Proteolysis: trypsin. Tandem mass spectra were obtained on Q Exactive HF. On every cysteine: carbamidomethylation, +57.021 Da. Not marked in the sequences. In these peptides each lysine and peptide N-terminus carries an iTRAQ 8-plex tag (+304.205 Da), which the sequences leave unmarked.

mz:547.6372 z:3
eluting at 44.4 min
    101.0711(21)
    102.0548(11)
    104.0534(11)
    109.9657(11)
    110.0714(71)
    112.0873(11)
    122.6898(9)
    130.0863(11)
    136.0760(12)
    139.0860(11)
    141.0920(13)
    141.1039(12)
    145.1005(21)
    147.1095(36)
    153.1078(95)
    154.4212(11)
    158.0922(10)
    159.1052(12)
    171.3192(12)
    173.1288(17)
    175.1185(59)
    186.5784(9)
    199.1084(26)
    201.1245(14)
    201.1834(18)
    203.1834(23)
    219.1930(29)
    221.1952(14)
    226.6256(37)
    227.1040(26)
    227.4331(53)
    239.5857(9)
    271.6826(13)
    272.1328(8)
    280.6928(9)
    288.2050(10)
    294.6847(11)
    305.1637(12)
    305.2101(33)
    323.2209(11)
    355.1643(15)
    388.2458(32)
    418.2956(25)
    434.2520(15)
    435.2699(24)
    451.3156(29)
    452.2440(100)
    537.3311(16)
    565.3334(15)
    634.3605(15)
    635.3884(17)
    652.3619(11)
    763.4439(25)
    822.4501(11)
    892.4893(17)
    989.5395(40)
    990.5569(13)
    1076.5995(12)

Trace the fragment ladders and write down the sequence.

Precursor m/z 547.6372, charge 3+, neutral mass 1639.890 Da.

We read the y series from the C-terminus, starting from water plus a proton (19.018):
y1 175.1185: +156.1007 = R
y3 435.2699: +260.1514 = a gap that could be F + L/I
y5 635.3884: +200.1185 = a gap that could be L/I + S, or T + V
y6 763.4439: +128.0555 = Q
y7 892.4893: +129.0454 = E
y8 989.5395: +97.0502 = P
Remaining mass between the last y ion and MH+: 651.36 = an unassigned stretch

b-ion ladder, read starting at the N-terminus, from a single proton (1.007):
b1 452.2440: +451.2367 = M(+15.99) with the terminal +304.21
b2 565.3334: +113.0894 = L/I
b3 652.3619: +87.0285 = S

What the steps support is M[+15.9949]LSPEQ<200.1185><260.1514>R; they leave the rest open. Any L could be I.

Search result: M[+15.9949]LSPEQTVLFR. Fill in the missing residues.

Gap 200.1185 -> TV (200.116)
Gap 260.1514 -> LF (260.152)
Whole peptide: calculated 1639.891 Da, measured 1639.890.

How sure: very strong
Assignments: b1 = 452.24, y1 = 175.12, y8 = 989.54, tag ion = 305.21, y6 = 763.44, y3 = 435.27, imm. Q = 101.07, y5 = 635.39, y7 = 892.49, a2 = 537.33, b2 = 565.33, y2-NH3 = 305.16, imm. M = 104.05, b3 = 652.36, imm. R-NH3 = 112.09, imm. E = 102.05, y1-NH3 = 158.09